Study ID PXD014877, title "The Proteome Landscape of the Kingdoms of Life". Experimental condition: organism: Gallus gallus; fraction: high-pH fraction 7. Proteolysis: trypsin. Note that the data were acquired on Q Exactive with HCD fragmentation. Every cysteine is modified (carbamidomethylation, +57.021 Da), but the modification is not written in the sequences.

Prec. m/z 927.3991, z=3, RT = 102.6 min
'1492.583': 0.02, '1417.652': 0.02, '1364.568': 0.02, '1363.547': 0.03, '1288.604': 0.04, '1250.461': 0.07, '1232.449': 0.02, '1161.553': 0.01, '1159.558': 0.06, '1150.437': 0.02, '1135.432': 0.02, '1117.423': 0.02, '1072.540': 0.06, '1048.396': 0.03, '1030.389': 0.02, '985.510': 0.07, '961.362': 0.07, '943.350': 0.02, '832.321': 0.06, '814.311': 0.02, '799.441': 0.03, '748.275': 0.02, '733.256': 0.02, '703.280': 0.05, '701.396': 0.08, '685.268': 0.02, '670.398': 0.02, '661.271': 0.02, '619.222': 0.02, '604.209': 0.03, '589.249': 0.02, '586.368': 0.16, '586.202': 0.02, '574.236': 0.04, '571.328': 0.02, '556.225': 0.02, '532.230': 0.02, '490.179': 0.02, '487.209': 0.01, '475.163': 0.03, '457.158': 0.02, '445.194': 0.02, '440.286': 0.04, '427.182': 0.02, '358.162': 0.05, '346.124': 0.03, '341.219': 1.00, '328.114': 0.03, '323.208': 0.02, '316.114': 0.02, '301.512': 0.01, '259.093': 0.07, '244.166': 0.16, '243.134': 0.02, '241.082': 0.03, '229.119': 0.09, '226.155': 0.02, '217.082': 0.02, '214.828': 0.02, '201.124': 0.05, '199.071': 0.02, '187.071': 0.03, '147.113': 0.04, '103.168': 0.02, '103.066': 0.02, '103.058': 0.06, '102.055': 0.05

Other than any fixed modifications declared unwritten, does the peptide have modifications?
No modification to report.

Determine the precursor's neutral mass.
2779.175 Da. Working: subtract the proton mass 1.00728 from the m/z, then multiply by 3.

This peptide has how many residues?
Number of residues: 25.

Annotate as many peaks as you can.
m/z 147.113: y1
m/z 244.166: y2
m/z 341.219: y3
m/z 440.286: y4
m/z 571.328: y5
m/z 670.398: y6
m/z 799.441: y7
m/z 985.510: y9
m/z 1072.540: y10
m/z 1159.558: y11
m/z 1288.604: y12
m/z 1417.652: y13
m/z 229.119: b2
m/z 358.162: b3
m/z 445.194: b4
m/z 574.236: b5
m/z 703.280: b6
m/z 832.321: b7
m/z 961.362: b8
m/z 1048.396: b9
m/z 1135.432: b10
m/z 1250.461: b11
m/z 1363.547: b12
m/z 1492.583: b13
m/z 226.155: y2-H2O
m/z 323.208: y3-H2O
m/z 427.182: b4-H2O
m/z 556.225: b5-H2O
m/z 685.268: b6-H2O
m/z 814.311: b7-H2O
m/z 943.350: b8-H2O
m/z 1030.389: b9-H2O
m/z 1117.423: b10-H2O
m/z 1232.449: b11-H2O
m/z 201.124: a2
m/z 187.071: int(GE)
m/z 199.071: int(ES-H2O)
m/z 217.082: int(ES)
m/z 241.082: int(EE-H2O)
m/z 243.134: int(LE)
m/z 259.093: int(EE)
m/z 316.114: int(GEE)
m/z 328.114: int(EES-H2O)
m/z 346.124: int(EES)
m/z 102.055: E immonium

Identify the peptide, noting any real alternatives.
VEESEEEESSDLEESSGEEVMVPPK
Conf.: firm
Alternative assignments: n/a

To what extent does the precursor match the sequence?
The calculated m/z is 927.3991, so the error is +0.1 ppm.

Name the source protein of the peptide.
Nucleolin (NCL, P15771, Gallus gallus), residues 24 to 48.